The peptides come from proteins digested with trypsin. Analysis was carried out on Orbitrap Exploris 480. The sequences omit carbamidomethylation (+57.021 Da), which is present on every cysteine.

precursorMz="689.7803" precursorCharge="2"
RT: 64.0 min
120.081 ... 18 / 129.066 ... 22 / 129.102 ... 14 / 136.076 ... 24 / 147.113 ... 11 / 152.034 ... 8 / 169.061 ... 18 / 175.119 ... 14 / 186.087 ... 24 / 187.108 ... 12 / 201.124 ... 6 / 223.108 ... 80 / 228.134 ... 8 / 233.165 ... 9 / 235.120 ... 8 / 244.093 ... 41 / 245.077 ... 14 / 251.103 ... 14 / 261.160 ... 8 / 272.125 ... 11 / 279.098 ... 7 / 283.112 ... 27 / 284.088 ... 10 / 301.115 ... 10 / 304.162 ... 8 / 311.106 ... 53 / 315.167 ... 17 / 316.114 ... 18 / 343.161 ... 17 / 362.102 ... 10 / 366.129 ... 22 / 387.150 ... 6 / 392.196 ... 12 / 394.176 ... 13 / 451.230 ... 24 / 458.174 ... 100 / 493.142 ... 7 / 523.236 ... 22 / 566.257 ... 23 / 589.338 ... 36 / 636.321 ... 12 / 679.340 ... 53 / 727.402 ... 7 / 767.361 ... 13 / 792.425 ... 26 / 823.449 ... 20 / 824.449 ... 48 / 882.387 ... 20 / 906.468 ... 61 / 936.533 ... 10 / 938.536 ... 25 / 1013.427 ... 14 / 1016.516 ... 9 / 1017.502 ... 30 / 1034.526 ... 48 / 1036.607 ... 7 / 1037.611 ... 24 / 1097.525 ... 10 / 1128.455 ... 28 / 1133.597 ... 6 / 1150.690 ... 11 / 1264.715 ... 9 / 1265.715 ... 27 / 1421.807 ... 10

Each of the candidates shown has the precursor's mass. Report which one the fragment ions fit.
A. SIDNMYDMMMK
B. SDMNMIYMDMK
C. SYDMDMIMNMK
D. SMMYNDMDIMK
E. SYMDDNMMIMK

Answer: C

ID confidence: 99%
Fragment ions: [(129.10, "y1-H2O"), (136.08, "imm(Y)"), (147.11, "y1"), (223.11, "a2"), (251.10, "b2"), (362.10, "internal DMD"), (366.13, "b3"), (392.20, "y3"), (493.14, "internal DMDM"), (523.24, "y4"), (636.32, "y5"), (767.36, "y6"), (882.39, "y7"), (1013.43, "y8"), (1128.46, "y9")]
Apparently also in the isolation window: GADVQNILDFER (2+, m/z 688.84): b2 129.07, y1 175.12, b3 244.09, y2 304.16, b4 343.16, y3 451.23, y4 566.26, y5 679.34, y6 792.43, y7 906.47, y8 1034.53, y9 1133.60